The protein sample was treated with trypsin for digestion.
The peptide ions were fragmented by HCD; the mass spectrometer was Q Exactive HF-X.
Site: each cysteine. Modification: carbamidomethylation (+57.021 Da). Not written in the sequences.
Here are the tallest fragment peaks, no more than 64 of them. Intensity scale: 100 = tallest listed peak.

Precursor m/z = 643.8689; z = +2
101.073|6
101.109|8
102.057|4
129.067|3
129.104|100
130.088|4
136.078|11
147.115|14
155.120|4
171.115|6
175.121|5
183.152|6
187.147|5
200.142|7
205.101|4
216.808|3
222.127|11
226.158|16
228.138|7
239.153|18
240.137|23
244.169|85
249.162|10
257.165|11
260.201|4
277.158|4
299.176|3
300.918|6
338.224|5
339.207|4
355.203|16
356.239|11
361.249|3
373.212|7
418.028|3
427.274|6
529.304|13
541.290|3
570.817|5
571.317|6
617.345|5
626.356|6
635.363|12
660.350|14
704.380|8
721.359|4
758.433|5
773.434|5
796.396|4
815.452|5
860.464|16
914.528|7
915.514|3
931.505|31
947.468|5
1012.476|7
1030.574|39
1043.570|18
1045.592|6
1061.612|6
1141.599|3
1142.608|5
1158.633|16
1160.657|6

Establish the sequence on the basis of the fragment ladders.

The precursor has m/z 643.8689 and charge 2+, which gives a neutral mass of 1285.723 Da.

Start at 19.018 (water plus a proton) and follow the y series from the C-terminus:
y1 147.115: +128.097 = K
y2 244.169: +97.054 = P
y3 373.212: +129.043 = E
y? 529.304: +156.092 = perhaps R, or G + V (order unknown)
y? 660.350: +131.046 = M
y? 773.434: +113.084 = L/I
y? 860.464: +87.030 = S
y? 931.505: +71.041 = A
y? 1030.574: +99.069 = V
y? 1158.633: +128.059 = Q
Subtract the last y ion from the whole peptide (MH+): 128.10 = K

b ions: N-terminus first, starting mass one proton (1.007):
b2 257.165: +256.158 = perhaps K + Q (order unknown)
b3 356.239: +99.074 = V
b4 427.274: +71.035 = A
b? 758.433: +331.159 = an open gap
b? 815.452: +57.019 = G
b? 914.528: +99.076 = V
b? 1043.570: +129.042 = E
Step from the final b ion to the whole peptide (MH+ - H2O): 225.15 = perhaps K + P (order unknown)

This spectrum was matched to KQVASIMGVEPK, which has a computed mass of 1285.706 Da. The ladders do not distinguish L from I.

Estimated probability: 0.99
Annotated peaks: 101.073 (imm. Q), 101.109 (a_1), 102.057 (imm. E), 129.104 (y_1-18), 130.088 (y_1-17), 147.115 (y_1), 171.115 (internal VA), 200.142 (internal QV-28), 226.158 (y_2-18), 228.138 (internal QV), 239.153 (b_2-18), 240.137 (b_2-17), 244.169 (y_2), 257.165 (b_2), 299.176 (internal QVA), 338.224 (b_3-18), 339.207 (b_3-17), 355.203 (y_3-18), 356.239 (b_3), 373.212 (y_3), 427.274 (b_4), 529.304 (y_5), 570.817 (b_11^2+), 571.317 (b_11^2+ isotope), 635.363 (parent-17^2+), 660.350 (y_6), 758.433 (b_7), 773.434 (y_7), 815.452 (b_8), 860.464 (y_8), 914.528 (b_9), 931.505 (y_9), 1030.574 (y_10), 1043.570 (b_10), 1141.599 (y_11-17), 1142.608 (y_11-17 isotope), 1158.633 (y_11)